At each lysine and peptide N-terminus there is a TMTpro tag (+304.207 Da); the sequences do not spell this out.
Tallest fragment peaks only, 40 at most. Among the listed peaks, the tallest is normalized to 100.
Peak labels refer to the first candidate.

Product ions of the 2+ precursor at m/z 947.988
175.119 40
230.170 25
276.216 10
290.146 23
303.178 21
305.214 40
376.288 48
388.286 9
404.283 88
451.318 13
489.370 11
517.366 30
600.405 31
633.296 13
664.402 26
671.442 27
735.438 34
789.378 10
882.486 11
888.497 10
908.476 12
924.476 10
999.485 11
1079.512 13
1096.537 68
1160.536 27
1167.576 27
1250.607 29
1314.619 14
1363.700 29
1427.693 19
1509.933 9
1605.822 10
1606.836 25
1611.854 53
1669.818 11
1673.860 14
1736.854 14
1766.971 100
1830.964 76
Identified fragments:
  175.119 y1
  303.178 y2
  633.296 y5
  1160.536 y10
  404.283 b1
  517.366 b2
  664.402 b3
  735.438 b4
  999.485 y9-CH4SO
  1096.537 y10-CH4SO
  1167.576 y11-CH4SO
  1427.693 y13-CH4SO
  600.405 b3-CH4SO
  671.442 b4-CH4SO
  376.288 a1
  489.370 a2
  305.214 tag ion
Best candidate: VLM(+15.99)APPSM(+15.99)VSNEQR
Probability correct: 0.99
Modified residues: oxidation on M3 and oxidation on M8 | Formula: C73[13C]7H136N20[15N]2O26S2 | Cleavages seen: 7 of 13 | Taxon: Mus musculus

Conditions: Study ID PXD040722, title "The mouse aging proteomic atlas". Organism(s): Mus musculus. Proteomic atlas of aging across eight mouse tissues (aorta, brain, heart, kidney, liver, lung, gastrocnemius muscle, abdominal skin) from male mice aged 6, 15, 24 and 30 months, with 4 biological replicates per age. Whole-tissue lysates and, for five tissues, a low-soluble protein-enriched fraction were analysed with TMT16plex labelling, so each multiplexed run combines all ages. Sample conditions: strain: C57BL/6J; genotype: wild type; mixed in run: ages 6, 15, 24 and 30 months. Peptides were generated by digestion with trypsin. The instrument was Orbitrap Fusion Lumos.